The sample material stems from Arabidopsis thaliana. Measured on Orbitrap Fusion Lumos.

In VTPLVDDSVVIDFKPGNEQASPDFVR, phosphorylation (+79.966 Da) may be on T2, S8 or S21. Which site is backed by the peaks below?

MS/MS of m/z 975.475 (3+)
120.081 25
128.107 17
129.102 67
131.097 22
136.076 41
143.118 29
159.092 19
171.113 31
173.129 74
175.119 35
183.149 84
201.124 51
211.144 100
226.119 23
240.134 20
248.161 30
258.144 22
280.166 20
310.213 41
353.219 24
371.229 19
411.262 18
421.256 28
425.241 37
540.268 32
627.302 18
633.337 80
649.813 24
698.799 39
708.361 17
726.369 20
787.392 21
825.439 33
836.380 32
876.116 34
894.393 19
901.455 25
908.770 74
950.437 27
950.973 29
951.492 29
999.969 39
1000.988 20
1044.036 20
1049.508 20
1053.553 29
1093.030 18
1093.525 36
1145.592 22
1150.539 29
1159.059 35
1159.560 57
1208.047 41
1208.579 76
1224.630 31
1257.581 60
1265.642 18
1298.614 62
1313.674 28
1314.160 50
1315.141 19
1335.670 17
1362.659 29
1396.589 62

For y12^2+ at 698.799, y17^2+ at 999.969 and y12 at 1396.589, S21 gives a match and placement on S8 gives none. Fits S21, not T2: b2 at 201.124, y22^2+ at 1257.581 and y12 at 1396.589. The site is S21: VTPLVDDSVVIDFKPGNEQAS(ph)PDFVR.

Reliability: 99%
Labelled peaks: 120.081 = imm(F), 173.129 = a2, 175.119 = y1, 183.149 = internal PL-CO, 201.124 = b2, 211.144 = internal PL, 280.166 = b3-H2O, 310.213 = internal PLV, 411.262 = b4, 421.256 = y3, 425.241 = internal PLVD, 540.268 = internal PLVDD, 627.302 = internal PLVDDS, 633.337 = y5, 649.813 = y12-H3PO4^2+, 698.799 = y12^2+, 787.392 = y14-H3PO4^2+, 836.380 = y14^2+, 901.455 = y8-H3PO4, 908.770 = y24^3+, 950.437 = y16^2+, 950.973 = y17-H3PO4^2+, 999.969 = y17^2+, 1044.036 = y19-H3PO4^2+, 1049.508 = y18^2+, 1093.030 = y19^2+, 1093.525 = y19^2+ M+1, 1150.539 = y20^2+, 1159.059 = y21-H3PO4^2+, 1159.560 = y21-H3PO4^2+ M+1, 1208.047 = y21^2+, 1257.581 = y22^2+, 1298.614 = y12-H3PO4, 1313.674 = y24-H3PO4^2+, 1314.160 = y24-H3PO4^2+ M+1, 1362.659 = y24^2+, 1396.589 = y12